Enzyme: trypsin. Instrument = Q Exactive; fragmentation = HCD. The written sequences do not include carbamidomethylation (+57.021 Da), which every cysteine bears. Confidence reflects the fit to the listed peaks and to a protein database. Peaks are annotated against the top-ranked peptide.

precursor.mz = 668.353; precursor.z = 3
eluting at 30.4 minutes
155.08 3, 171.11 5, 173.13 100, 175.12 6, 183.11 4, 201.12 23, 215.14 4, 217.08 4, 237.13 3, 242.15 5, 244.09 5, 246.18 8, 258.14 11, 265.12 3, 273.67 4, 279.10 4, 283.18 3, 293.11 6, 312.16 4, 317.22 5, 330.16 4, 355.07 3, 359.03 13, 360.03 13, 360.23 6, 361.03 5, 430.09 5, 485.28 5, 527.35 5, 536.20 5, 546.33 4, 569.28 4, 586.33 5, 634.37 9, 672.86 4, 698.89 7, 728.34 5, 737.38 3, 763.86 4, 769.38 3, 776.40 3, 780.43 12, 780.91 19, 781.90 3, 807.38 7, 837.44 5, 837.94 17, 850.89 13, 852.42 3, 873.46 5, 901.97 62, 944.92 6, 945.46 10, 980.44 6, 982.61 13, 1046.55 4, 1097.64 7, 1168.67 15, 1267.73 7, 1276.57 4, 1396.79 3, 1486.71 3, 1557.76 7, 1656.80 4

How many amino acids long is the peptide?
19 amino acid residues.

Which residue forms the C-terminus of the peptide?
Lysine, symbol K.

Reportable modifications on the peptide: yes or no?
Modifications to report: none.

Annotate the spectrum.
a2	173.13
y17++	901.97
b2	201.12
y15++	837.94
y11	1168.67
y9	982.61
y14++	780.43
b3	258.14
y12++	634.37
y2	246.18
y13++	698.89
y12	1267.73
y10	1097.64
internal-YE	293.11
internal-GAD	244.09
y5	527.35
y3	317.22
y16++	873.46
internal-IG	171.11
internal-IGA	242.15
b2-H2O	183.11
internal-DY	279.10
y13	1396.79
internal-YE-CO	265.12

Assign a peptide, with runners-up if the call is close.
* SIGADYEVADGERLPLAVK	confident

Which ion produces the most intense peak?
Assignment for m/z 173.13: a2, i.e. the first 2 residues (SI), charge 1+, minus CO.